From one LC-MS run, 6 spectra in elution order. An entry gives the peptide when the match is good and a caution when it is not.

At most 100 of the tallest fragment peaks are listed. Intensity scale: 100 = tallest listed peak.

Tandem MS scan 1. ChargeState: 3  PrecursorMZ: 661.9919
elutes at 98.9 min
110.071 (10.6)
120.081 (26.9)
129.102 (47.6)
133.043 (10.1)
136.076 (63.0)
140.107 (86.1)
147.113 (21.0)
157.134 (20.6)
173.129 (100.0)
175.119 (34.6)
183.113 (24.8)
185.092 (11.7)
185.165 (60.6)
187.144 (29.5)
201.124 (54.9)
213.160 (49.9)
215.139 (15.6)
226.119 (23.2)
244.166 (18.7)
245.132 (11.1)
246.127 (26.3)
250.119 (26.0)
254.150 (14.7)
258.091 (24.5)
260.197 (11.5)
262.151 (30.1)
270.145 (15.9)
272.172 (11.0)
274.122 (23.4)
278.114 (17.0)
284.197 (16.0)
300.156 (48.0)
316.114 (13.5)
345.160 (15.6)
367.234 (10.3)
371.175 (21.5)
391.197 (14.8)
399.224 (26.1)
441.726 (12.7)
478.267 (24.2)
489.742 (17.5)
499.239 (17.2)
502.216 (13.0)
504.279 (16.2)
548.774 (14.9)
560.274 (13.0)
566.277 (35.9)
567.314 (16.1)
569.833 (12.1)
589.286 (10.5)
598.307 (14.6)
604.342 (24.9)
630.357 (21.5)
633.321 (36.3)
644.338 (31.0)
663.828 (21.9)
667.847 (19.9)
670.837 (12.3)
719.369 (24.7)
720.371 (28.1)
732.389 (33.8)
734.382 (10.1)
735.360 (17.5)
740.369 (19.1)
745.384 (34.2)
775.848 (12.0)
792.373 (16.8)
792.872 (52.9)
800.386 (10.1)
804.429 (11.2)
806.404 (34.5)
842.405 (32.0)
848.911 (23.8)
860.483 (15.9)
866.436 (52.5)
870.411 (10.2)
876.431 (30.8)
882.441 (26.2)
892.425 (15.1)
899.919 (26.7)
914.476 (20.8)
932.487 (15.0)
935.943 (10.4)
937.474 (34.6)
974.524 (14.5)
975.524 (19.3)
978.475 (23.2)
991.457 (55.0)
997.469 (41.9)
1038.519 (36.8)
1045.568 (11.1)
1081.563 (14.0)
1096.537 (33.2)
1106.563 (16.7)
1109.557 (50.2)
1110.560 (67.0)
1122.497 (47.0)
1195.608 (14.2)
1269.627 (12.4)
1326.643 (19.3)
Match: LSSPC[Carbamidomethyl]IMVVN[Deamidated]HDASSIPR, probability 99%
Molecular formula: C83H138N24O28S2
Calculated monoisotopic mass: 1982.9554 Da
Error: -0.8 ppm
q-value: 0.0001
Organism: Homo sapiens
Neutral mass: 1982.954 Da
Order taken from the database: A13-I16
Assignments:
175.119: y1
272.172: y2
630.357: y6
745.384: y7
882.441: y8
441.726: y8++
997.469: y9
499.239: y9++
1096.537: y10
548.774: y10++
1195.608: y11
598.307: y11++
1326.643: y12
663.828: y12++
720.371: y13++
800.386: y14++
848.911: y15++
566.277: y15+++
892.425: y16++
935.943: y17++
201.124: b2
183.113: b2-H2O
270.145: b3-H2O
173.129: a2
371.175: int. PC[Carbamidomethyl]I
502.216: int. PC[Carbamidomethyl]IM
110.071: Imm-H
133.043: Imm-C(cam)

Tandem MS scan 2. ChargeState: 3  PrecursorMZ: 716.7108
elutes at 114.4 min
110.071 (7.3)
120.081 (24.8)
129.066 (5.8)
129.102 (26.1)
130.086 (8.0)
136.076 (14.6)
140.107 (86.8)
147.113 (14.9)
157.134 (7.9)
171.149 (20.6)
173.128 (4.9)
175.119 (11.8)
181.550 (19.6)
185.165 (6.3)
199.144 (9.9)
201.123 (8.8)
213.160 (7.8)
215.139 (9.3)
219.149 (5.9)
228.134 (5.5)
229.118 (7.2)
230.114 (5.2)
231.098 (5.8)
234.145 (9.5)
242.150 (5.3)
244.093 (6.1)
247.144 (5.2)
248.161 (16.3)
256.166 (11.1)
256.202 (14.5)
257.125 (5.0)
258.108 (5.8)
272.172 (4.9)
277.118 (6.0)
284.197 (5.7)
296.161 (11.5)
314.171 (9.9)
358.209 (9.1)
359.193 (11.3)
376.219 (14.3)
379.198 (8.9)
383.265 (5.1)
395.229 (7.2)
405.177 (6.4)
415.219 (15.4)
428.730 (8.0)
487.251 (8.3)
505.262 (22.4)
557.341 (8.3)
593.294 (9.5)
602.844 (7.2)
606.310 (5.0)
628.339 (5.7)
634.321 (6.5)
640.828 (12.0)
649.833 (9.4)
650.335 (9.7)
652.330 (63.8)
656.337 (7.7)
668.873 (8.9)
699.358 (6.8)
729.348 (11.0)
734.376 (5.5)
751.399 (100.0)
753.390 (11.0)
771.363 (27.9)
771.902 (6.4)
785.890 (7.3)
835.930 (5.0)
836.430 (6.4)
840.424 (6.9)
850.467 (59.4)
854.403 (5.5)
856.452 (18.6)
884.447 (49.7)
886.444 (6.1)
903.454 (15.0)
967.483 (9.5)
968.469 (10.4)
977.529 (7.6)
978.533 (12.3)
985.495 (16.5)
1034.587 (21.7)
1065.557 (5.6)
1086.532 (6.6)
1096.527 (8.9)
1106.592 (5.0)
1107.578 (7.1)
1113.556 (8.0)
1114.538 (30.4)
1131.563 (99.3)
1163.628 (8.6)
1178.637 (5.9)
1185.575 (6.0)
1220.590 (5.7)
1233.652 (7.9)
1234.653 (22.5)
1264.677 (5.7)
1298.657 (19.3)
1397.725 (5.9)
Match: LDEREAGITEK[Propionyl]VVFEQTK, probability 90%
Molecular formula: C94H154N24O33
Calculated monoisotopic mass: 2147.1110 Da
Error: -0.2 ppm
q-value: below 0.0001
Organism: Homo sapiens
Neutral mass: 2147.111 Da
Order taken from the database: L1-D2, E3-G7
Assignments:
147.113: y1
248.161: y2
376.219: y3
505.262: y4
652.330: y5
751.399: y6
850.467: y7
1034.587: y8
1163.628: y9
1264.677: y10
229.118: b2
771.363: b7
884.447: b8
985.495: b9
1114.538: b10
1298.657: b11
649.833: b11++
1397.725: b12
129.102: y1-H2O
130.086: y1-NH3
358.209: y3-H2O
359.193: y3-NH3
487.251: y4-H2O
634.321: y5-H2O
734.376: y6-NH3
967.483: b9-H2O
968.469: b9-NH3
1096.527: b10-H2O
640.828: b11-H2O++
201.123: a2
856.452: a8
129.066: int. AG
171.149: int. VV-CO
199.144: int. VV
215.139: int. IT
219.149: int. VF-CO
230.114: int. QT
231.098: int. TE
242.150: int. AGI
247.144: int. VF
256.202: int. K[Propionyl]V-CO
258.108: int. EQ
277.118: int. FE
284.197: int. K[Propionyl]V
296.161: int. EK[Propionyl]-H2O
314.171: int. EK[Propionyl]
383.265: int. K[Propionyl]VV
405.177: int. FEQ
415.219: int. TEK[Propionyl]
120.081: Imm-F
650.335: b11++ M+1

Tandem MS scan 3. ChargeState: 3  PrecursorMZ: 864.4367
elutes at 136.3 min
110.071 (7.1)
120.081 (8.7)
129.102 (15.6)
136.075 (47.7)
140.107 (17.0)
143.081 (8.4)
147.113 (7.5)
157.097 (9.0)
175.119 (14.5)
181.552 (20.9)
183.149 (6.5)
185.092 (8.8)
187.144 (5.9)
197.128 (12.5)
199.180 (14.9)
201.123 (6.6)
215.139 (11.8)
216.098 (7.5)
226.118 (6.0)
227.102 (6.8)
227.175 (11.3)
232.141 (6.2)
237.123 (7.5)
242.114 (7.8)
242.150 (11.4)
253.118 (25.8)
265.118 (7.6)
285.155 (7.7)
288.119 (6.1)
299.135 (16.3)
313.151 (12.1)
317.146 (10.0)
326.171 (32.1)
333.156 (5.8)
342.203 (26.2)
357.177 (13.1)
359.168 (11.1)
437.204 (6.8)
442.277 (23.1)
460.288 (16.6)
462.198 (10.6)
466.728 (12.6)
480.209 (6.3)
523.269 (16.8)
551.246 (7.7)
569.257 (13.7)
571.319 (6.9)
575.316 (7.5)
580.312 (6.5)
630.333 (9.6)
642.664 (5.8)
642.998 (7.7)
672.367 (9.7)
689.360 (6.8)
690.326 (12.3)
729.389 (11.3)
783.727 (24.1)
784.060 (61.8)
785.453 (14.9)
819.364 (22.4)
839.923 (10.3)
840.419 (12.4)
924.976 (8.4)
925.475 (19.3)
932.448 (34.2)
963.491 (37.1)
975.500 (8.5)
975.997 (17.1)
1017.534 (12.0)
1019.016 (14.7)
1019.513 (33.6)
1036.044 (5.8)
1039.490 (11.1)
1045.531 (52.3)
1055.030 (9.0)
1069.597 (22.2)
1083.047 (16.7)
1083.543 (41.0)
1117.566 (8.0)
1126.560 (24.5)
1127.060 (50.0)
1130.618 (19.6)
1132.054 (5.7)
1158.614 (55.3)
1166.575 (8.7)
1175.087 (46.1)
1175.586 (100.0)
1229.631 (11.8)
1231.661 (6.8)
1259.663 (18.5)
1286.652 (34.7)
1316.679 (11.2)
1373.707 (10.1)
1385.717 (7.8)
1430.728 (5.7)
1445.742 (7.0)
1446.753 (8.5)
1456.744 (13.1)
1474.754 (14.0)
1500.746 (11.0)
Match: AAVPSGASTGIYE[Carbamidomethyl]ALELRDNDKTR, probability 30%; else AAVPSGASTGIYEALELRDNDK[Carbamidomethyl]TR, probability 25%
Neutral mass: 2590.288 Da
Assignments (top candidate):
175.119: y1
1017.534: y8
1259.663: y10
630.333: y10++
840.419: y13++
925.475: y15++
975.997: y16++
1019.513: y17++
1055.030: y18++
1083.543: y19++
1127.060: y20++
1175.586: y21++
784.060: y21+++
143.081: b2
242.150: b3
1166.575: y21-H2O++
216.098: int. SGA
242.114: int. PSG
313.151: int. PSGA
317.146: int. GAST
136.075: Imm-Y

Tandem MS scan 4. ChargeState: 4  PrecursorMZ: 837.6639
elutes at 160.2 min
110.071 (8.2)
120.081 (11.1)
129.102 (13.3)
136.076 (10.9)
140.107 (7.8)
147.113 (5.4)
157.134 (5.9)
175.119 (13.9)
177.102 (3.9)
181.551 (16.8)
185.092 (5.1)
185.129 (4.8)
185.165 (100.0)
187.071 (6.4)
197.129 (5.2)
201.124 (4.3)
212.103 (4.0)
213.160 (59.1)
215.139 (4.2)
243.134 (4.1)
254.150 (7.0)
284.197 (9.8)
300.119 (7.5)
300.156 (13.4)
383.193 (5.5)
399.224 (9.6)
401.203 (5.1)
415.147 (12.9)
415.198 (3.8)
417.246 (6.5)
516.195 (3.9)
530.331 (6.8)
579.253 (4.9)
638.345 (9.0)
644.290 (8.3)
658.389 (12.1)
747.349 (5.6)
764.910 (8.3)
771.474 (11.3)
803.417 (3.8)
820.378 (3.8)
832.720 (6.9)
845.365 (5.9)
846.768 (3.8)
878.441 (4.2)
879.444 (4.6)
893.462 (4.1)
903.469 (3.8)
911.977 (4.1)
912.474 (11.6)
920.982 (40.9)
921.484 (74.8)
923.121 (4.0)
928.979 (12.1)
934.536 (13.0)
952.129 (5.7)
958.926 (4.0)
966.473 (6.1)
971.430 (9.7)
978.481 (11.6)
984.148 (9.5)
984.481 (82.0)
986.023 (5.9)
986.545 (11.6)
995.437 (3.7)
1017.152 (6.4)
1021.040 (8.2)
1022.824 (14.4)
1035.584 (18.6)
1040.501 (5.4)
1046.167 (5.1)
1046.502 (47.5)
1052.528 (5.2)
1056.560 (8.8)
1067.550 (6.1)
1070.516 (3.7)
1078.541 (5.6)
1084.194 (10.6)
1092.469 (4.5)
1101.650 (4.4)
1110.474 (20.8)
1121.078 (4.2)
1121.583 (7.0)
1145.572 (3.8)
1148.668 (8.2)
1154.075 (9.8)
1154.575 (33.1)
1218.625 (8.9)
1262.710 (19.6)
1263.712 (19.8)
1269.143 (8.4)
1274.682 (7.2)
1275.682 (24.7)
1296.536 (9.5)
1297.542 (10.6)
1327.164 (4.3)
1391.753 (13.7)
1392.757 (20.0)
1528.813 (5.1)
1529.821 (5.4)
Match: LLDPSDDTK[Propionyl]GFFDPNTHENLTYLQLLER, probability 90%
Molecular formula: C150H227N37O50
Calculated monoisotopic mass: 3346.6358 Da
Error: -2.8 ppm
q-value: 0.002
Organism: Homo sapiens
Neutral mass: 3346.626 Da
Order taken from the database: L1-K9, G10-D13, P14-T16, L26-E27
Assignments:
175.119: y1
417.246: y3
530.331: y4
658.389: y5
771.474: y6
934.536: y7
1035.584: y8
1148.668: y9
1262.710: y10
1391.753: y11
1528.813: y12
764.910: y12++
920.982: y15++
1154.075: y19++
911.977: y15-H2O++
912.474: y15-NH3++
300.119: int. DPS
383.193: int. DTK[Propionyl]-H2O
401.203: int. DTK[Propionyl]
415.147: int. DPSD
516.195: int. PSDDT
579.253: int. PNTHE
110.071: Imm-H
120.081: Imm-F
136.076: Imm-Y
921.484: y15++ M+1
1263.712: y10 M+1
1392.757: y11 M+1
1529.821: y12 M+1

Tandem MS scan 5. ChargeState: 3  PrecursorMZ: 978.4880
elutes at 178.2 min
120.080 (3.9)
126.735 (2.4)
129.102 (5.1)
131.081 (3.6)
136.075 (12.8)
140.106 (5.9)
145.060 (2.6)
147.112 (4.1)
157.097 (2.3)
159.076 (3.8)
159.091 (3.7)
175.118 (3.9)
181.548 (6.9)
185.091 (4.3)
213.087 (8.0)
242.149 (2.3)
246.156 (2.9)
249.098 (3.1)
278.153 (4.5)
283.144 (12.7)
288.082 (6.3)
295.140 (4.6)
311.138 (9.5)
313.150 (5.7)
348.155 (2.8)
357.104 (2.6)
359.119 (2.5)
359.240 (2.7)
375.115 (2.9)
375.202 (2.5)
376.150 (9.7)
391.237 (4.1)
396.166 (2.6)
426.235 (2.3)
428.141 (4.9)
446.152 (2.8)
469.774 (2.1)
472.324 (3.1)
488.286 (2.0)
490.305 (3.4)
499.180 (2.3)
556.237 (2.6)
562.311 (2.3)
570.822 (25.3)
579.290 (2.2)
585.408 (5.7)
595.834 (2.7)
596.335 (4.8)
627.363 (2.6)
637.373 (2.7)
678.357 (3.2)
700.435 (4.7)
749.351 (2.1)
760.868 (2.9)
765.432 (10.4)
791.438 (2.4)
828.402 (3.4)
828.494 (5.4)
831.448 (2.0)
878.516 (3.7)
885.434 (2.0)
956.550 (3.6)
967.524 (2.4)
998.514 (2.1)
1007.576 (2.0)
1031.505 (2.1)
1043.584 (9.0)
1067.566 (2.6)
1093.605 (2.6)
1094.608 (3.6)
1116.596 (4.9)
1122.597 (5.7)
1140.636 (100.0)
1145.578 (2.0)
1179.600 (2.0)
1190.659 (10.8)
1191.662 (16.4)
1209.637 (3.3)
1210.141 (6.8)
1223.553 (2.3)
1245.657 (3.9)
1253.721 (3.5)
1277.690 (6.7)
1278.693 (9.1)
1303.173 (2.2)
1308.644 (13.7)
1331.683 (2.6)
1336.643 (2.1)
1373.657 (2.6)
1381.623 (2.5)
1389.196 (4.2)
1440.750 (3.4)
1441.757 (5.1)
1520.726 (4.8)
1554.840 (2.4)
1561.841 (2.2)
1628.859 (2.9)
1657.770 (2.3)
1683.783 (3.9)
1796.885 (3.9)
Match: ASNGDAWVEAHGK[Carbamidomethyl]LYSPSQIGAFVLMK, probability 55%; else ASNGDAWVEAH[Carbamidomethyl]GKLYSPSQIGAFVLMK, probability 15%; else ASNGDAWVE[Carbamidomethyl]AHGKLYSPSQIGAFVLMK, probability 5%
Neutral mass: 2932.442 Da
Assignments (top candidate):
147.112: y1
278.153: y2
391.237: y3
490.305: y4
637.373: y5
765.432: y7
878.516: y8
1093.605: y10
1190.659: y11
595.834: y11++
1277.690: y12
1440.750: y13
1116.596: y20++
1209.637: y21++
159.076: b2
129.102: y1-H2O
428.141: b5-NH3
499.180: b6-NH3
131.081: a2
120.080: Imm-F
136.075: Imm-Y
159.091: Imm-W
1094.608: y10 M+1
1210.141: y21++ M+1
1278.693: y12 M+1
1441.757: y13 M+1

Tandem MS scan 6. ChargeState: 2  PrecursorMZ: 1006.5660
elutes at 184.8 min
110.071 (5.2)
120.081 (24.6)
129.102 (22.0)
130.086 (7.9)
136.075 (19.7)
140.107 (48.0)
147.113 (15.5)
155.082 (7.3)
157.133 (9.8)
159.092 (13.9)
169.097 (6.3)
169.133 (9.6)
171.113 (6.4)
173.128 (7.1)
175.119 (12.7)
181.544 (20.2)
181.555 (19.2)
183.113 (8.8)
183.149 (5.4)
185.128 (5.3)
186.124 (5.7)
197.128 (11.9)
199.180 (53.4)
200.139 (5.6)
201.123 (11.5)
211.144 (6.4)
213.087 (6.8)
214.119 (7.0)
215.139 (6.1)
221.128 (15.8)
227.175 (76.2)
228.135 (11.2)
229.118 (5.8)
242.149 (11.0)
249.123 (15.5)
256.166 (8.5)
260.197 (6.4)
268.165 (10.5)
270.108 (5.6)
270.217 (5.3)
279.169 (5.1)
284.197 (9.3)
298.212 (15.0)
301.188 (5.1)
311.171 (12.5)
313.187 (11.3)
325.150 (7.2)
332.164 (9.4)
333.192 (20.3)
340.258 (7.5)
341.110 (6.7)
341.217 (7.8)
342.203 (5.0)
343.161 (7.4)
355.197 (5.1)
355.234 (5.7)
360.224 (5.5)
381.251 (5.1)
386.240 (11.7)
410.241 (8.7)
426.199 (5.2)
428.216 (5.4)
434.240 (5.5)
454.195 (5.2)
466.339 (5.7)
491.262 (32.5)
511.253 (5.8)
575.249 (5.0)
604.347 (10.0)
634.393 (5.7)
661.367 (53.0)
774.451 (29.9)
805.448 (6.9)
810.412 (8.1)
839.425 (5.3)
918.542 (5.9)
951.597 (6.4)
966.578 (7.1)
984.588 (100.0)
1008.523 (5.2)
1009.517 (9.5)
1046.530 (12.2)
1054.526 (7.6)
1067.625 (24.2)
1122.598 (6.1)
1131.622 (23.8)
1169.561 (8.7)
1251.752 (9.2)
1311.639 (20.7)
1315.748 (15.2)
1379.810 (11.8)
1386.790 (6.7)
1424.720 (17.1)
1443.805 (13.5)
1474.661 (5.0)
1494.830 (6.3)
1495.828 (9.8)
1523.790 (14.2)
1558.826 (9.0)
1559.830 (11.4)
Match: LLLNN[Deamidated]GAK[Propionyl]M[Oxidation]PILGLGTWK, probability 85%
Molecular formula: C93H154N22O25S
Calculated monoisotopic mass: 2011.1176 Da
Error: -0.1 ppm
Organism: Homo sapiens
Neutral mass: 2011.117 Da
Order taken from the database: P10-I11
Assignments:
147.113: y1
333.192: y2
434.240: y3
491.262: y4
604.347: y5
661.367: y6
774.451: y7
984.588: y9
1131.622: y10
1315.748: y11
1386.790: y12
1443.805: y13
1558.826: y14
227.175: b2
340.258: b3
129.102: y1-H2O
130.086: y1-NH3
966.578: y9-H2O
1067.625: y10-CH4SO
1251.752: y11-CH4SO
1379.810: y13-CH4SO
1494.830: y14-CH4SO
199.180: a2
228.135: int. GLG
284.197: int. ILG
313.187: int. GAK[Propionyl]
341.217: int. LLN
343.161: int. LNN[Deamidated]
381.251: int. PILG
428.216: int. N[Deamidated]GAK[Propionyl]
159.092: Imm-W
1495.828: y14-CH4SO M+1
1559.830: y14 M+1

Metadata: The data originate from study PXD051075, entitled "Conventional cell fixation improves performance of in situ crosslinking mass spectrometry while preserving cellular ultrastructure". Species listed for the study: Escherichia coli and Homo sapiens. Sample conditions: strain: A549; material: cells; treatment: no fixation; dose: 1 mM labeling reagent; time: 30 min labeling; medium: Ham's F-12K with 10% FBS. Proteins were digested with trypsin. Spectra were recorded on Orbitrap Eclipse using HCD fragmentation.